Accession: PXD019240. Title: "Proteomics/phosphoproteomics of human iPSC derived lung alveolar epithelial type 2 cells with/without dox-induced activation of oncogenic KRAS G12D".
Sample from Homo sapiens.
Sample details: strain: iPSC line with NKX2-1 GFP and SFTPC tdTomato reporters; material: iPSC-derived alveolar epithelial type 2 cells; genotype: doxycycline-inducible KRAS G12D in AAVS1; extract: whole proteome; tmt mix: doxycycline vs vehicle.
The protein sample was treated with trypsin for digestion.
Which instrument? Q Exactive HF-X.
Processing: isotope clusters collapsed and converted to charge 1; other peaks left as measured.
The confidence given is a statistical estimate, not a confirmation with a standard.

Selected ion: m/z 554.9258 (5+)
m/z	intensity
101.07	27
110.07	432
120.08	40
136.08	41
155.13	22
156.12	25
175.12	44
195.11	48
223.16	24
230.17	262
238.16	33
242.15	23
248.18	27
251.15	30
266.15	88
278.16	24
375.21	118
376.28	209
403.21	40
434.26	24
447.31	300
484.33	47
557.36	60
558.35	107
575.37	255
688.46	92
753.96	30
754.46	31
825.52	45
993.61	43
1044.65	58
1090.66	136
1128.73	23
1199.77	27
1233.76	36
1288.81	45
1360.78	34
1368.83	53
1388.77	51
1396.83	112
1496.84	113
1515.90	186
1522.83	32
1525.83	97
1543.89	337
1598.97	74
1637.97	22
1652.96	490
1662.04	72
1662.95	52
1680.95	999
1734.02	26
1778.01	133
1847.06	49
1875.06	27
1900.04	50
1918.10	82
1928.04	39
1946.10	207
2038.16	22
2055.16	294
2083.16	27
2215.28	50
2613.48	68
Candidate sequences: {"[TMT6plex]-EK[TMT6plex]C[Carbamidomethyl]K[TMT6plex]YFHPPAHLQAK[TMT6plex]": 0.99}
Modified residues: a TMT 6/10/11-plex tag on the N-terminus, a TMT 6/10/11-plex tag on K2, carbamidomethylation on C3, a TMT 6/10/11-plex tag on K4 and a TMT 6/10/11-plex tag on K15
Elemental formula: C117[13C]16H208N28[15N]4O29S
Calculated monoisotopic mass: 2769.5924 Da
Bonds covered: 11 of 14
Neutral mass: 2769.593 Da
Order taken from the database: E1-K4
Interpreted peaks: 101.07 -> imm(Q); 110.07 -> imm(H); 120.08 -> imm(F); 136.08 -> imm(Y); 195.11 -> PP internal; 223.16 -> HL-CO internal; 230.17 -> whole tag; 242.15 -> LQ internal; 251.15 -> HL internal; 266.15 -> PPA internal; 376.28 -> y1; 403.21 -> HPPA internal; 447.31 -> y2; 557.36 -> y3-H2O; 558.35 -> y3-NH3; 575.37 -> y3; 688.46 -> y4; 825.52 -> y5; 993.61 -> y7; 1090.66 -> y8; 1233.76 -> b4; 1368.83 -> a5; 1396.83 -> b5; 1515.90 -> a6; 1543.89 -> b6; 1652.96 -> a7; 1662.95 -> b7-H2O; 1680.95 -> b7; 1778.01 -> b8; 1847.06 -> a9; 1875.06 -> b9; 1918.10 -> a10; 1946.10 -> b10; 2055.16 -> a11; 2083.16 -> b11